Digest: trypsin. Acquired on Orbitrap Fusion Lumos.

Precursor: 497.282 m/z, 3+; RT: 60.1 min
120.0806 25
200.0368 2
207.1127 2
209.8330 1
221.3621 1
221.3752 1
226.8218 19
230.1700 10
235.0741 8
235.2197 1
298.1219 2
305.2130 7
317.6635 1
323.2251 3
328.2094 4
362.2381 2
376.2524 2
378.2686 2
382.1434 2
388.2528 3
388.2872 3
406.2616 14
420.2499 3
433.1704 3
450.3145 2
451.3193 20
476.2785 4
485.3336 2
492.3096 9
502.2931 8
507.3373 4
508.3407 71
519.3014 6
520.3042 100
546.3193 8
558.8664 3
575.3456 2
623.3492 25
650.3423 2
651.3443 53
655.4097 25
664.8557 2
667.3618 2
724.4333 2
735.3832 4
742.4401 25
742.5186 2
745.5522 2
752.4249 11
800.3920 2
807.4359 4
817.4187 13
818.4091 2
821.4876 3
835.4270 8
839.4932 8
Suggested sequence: [TMTpro]-TNMPSFGK[TMTpro]
Match confidence: very high
Modifications: a TMTpro tag on the N-terminus and a TMTpro tag on K8; Molecular formula: C54[13C]14H110N12[15N]4O18S; Bond coverage: 7 of 7; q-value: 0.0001; Measured neutral mass: 1488.824 Da
Peak identities:
120.0806 → immonium F
305.2130 → tag ion
328.2094 → y3^2+
378.2686 → a1
406.2616 → b1
420.2499 → y5^2+
451.3193 → y1
492.3096 → a2
502.2931 → b2-18
508.3407 → y2
520.3042 → b2
623.3492 → a3
651.3443 → b3
655.4097 → y3
724.4333 → y4-18
742.4401 → y4
807.4359 → a5
817.4187 → b5-18
818.4091 → b5-17
821.4876 → y5-18
835.4270 → b5
839.4932 → y5